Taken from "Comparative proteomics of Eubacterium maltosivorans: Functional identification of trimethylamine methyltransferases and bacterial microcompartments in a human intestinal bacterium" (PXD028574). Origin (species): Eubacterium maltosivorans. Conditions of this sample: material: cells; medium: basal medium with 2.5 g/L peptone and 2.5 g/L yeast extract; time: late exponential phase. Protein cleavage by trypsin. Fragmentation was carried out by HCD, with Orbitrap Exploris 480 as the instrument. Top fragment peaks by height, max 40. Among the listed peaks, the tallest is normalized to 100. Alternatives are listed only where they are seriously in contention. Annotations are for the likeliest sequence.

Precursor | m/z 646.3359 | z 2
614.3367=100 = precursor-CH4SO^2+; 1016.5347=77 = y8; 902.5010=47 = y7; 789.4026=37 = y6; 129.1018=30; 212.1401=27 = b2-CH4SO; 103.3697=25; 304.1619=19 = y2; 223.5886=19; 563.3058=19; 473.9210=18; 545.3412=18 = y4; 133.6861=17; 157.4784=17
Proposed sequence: M(ox)KNLDELKER (confidence 0.99)
Chemical formula: C53H94N16O19S
Theoretical neutral mass: 1290.6602 Da
Precursor error: -2.3 ppm
Bonds covered: 5 of 9
Taxon: Eubacterium maltosivorans